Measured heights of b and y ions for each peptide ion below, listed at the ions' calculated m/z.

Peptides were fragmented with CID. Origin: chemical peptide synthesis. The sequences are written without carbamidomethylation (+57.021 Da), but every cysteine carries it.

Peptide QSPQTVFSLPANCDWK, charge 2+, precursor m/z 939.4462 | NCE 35
- 333.192  0.05 "y2"
- 608.250  0.03 "y4"
- 641.325  0.07 "b6"
- 722.293  0.03 "y5"
- 788.394  0.04 "b7"
- 793.330  0.01 "y6"
- 831.901  0.31 "y14^2"
- 875.426  0.05 "b8"
- 890.383  1.00 "y7"
- 988.510  0.15 "b9"
- 1003.467  0.13 "y8"
- 1090.499  0.23 "y9"
- 1237.567  0.53 "y10"
- 1336.635  0.05 "y11"
- 1437.683  0.04 "y12"
- 1545.700  0.04 "b14"
- 1662.794  0.02 "y14"

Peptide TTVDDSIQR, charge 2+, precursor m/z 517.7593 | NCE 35
- 175.119  0.18 "y1"
- 203.103  0.28 "b2"
- 302.171  0.03 "b3"
- 303.178  0.12 "y2"
- 416.262  0.27 "y3"
- 417.198  0.15 "b4"
- 467.235  0.06 "y8^2"
- 503.294  0.12 "y4"
- 532.225  0.04 "b5"
- 618.321  0.21 "y5"
- 619.257  0.05 "b6"
- 732.341  0.04 "b7"
- 733.348  0.63 "y6"
- 832.416  1.00 "y7"
- 860.400  0.05 "b8"

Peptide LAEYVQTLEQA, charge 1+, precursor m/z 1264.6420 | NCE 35
- 477.234  0.01 "b4"
- 561.288  0.01 "y5"
- 576.303  0.04 "b5"
- 689.346  0.13 "y6"
- 704.361  0.13 "b6"
- 788.415  0.08 "y7"
- 805.409  0.21 "b7"
- 918.493  0.61 "b8"
- 951.478  0.03 "y8"
- 1047.536  0.69 "b9"
- 1080.521  0.03 "y9"
- 1175.594  1.00 "b10"

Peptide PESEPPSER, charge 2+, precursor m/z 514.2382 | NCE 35
- 175.119  0.02 "y1"
- 227.103  0.24 "b2"
- 293.153  0.04 "y5^2"
- 314.135  0.07 "b3"
- 391.194  0.02 "y3"
- 443.177  0.44 "b4"
- 465.712  0.02 "y8^2"
- 488.246  0.05 "y4"
- 540.230  0.02 "b5"
- 585.299  1.00 "y5"
- 714.342  0.08 "y6"
- 801.374  0.71 "y7"
- 853.357  0.03 "b8"
- 930.416  0.06 "y8"

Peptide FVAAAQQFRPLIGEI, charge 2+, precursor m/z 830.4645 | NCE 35
- 318.166  0.04 "y3"
- 389.218  0.04 "b4"
- 399.248  0.02 "y7^2"
- 431.250  0.05 "y4"
- 460.255  0.05 "b5"
- 510.275  0.14 "b9^2"
- 544.334  0.03 "y5"
- 558.801  0.03 "b10^2"
- 588.314  0.09 "b6"
- 600.840  0.06 "y10^2"
- 615.343  0.12 "b11^2"
- 636.359  0.04 "y11^2"
- 641.387  0.90 "y6"
- 671.878  0.54 "y12^2"
- 700.396  0.18 "b13^2"
- 707.396  0.14 "y13^2"
- 716.373  0.26 "b7"
- 756.930  0.19 "y14^2"
- 764.917  1.00 "b14^2"
- 797.488  0.50 "y7"
- 863.441  0.22 "b8"
- 944.556  0.22 "y8"
- 1019.542  0.92 "b9"
- 1072.615  0.11 "y9"
- 1116.595  0.03 "b10"
- 1200.674  0.08 "y10"
- 1229.679  0.15 "b11"
- 1271.711  0.06 "y11"
- 1342.763  0.31 "b12"
- 1399.784  0.07 "b13"
- 1413.785  0.09 "y13"

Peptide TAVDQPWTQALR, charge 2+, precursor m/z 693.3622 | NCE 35
- 272.160  0.05 "b3"
- 288.203  0.03 "y2"
- 359.240  0.06 "y3"
- 387.187  0.08 "b4"
- 387.716  0.01 "y6^2"
- 436.243  0.01 "y7^2"
- 487.299  0.09 "y4"
- 500.272  0.04 "y8^2"
- 515.246  0.21 "b5"
- 557.786  0.02 "y9^2"
- 588.346  0.08 "y5"
- 607.320  0.23 "y10^2"
- 612.299  0.01 "b6"
- 774.426  0.04 "y6"
- 798.378  0.03 "b7"
- 871.478  1.00 "y7"
- 899.426  0.03 "b8"
- 999.537  0.15 "y8"
- 1027.484  0.04 "b9"
- 1098.521  0.04 "b10"
- 1114.564  0.20 "y9"
- 1211.605  0.06 "b11"
- 1213.632  0.03 "y10"

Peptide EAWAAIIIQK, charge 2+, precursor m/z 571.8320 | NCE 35
- 201.087  0.03 "b2"
- 275.171  0.07 "y2"
- 387.166  0.10 "b3"
- 388.255  0.32 "y3"
- 458.203  0.13 "b4"
- 471.792  0.28 "y8^2"
- 501.340  1.00 "y4"
- 529.241  0.13 "b5"
- 614.424  0.61 "y5"
- 642.325  0.20 "b6"
- 685.461  0.56 "y6"
- 755.409  0.14 "b7"
- 756.498  0.41 "y7"
- 868.493  0.08 "b8"
- 942.577  0.15 "y8"
- 996.551  0.07 "b9"

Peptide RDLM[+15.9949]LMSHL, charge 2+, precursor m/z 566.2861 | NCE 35
- 269.161  0.12 "y2"
- 272.135  0.04 "b2"
- 356.193  0.12 "y3"
- 385.219  0.04 "b3"
- 430.722  0.01 "y7^2"
- 432.209  0.03 "b7^2"
- 487.233  0.75 "y4"
- 488.236  0.02 "y8^2"
- 500.739  1.00 "b8^2"
- 532.255  0.05 "b4"
- 600.317  0.06 "y5"
- 645.339  0.09 "b5"
- 747.353  0.02 "y6"
- 776.379  0.29 "b6"
- 860.437  0.04 "y7"
- 863.411  0.38 "b7"
- 1000.470  0.05 "b8"

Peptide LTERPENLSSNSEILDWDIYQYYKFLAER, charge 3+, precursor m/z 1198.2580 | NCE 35
- 375.199  0.06 "y3"
- 488.283  0.17 "y4"
- 500.283  0.11 "b4"
- 545.290  0.01 "y8^2"
- 564.288  0.01 "b10^2"
- 597.336  0.03 "b5"
- 609.319  0.08 "y9^2"
- 621.310  0.03 "b11^2"
- 635.351  0.39 "y5"
- 664.826  0.04 "b12^2"
- 690.851  0.32 "y10^2"
- 726.378  0.20 "b6"
- 729.347  0.12 "b13^2"
- 747.393  0.54 "y11^2"
- 763.446  0.38 "y6"
- 785.889  0.05 "b14^2"
- 804.906  0.09 "y12^2"
- 840.421  0.15 "b7"
- 842.431  0.10 "b15^2"
- 897.946  1.00 "y13^2"
- 899.945  0.13 "b16^2"
- 926.509  0.67 "y7"
- 953.505  0.26 "b8"
- 955.460  0.23 "y14^2"
- 992.984  0.07 "b17^2"
- 1012.002  0.07 "y15^2"
- 1040.537  0.21 "b9"
- 1050.498  0.14 "b18^2"
- 1068.544  0.21 "y16^2"
- 1089.573  0.74 "y8"
- 1107.040  0.08 "b19^2"
- 1127.569  0.15 "b10"
- 1133.065  0.12 "y17^2"
- 1176.581  0.14 "y18^2"
- 1188.571  0.02 "b20^2"
- 1217.631  0.52 "y9"
- 1233.602  0.03 "y19^2"
- 1241.612  0.14 "b11"
- 1252.601  0.05 "b21^2"
- 1277.118  0.04 "y20^2"
- 1328.644  0.08 "b12"
- 1334.132  0.05 "b22^2"
- 1377.177  0.08 "y22^2"
- 1380.695  0.89 "y10"
- 1415.664  0.04 "b23^2"
- 1434.198  0.22 "y23^2"
- 1457.687  0.44 "b13"
- 1479.711  0.07 "b24^2"
- 1493.779  0.23 "y11"
- 1498.719  0.02 "y24^2"
- 1547.246  0.23 "y25^2"
- 1553.246  0.04 "b25^2"
- 1570.771  0.30 "b14"
- 1608.806  0.32 "y12"
- 1609.788  0.44 "b26^2"
- 1625.296  0.03 "y26^2"
- 1645.306  0.02 "b27^2"
- 1683.855  0.21 "b15"
- 1740.341  0.02 "y28^2"
- 1794.885  0.14 "y13"
- 1798.882  0.45 "b16"
- 1909.912  0.15 "y14"
- 1984.961  0.07 "b17"

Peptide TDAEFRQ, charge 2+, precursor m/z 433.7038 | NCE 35
- 147.076  0.08 "y1"
- 217.082  0.58 "b2"
- 288.119  0.17 "b3"
- 303.178  0.13 "y2"
- 325.666  0.08 "y5^2"
- 360.669  0.03 "b6^2"
- 383.180  0.05 "y6^2"
- 417.162  0.27 "b4"
- 450.246  0.53 "y3"
- 564.230  0.04 "b5"
- 579.289  0.34 "y4"
- 650.326  1.00 "y5"
- 720.331  0.26 "b6"
- 765.353  0.05 "y6"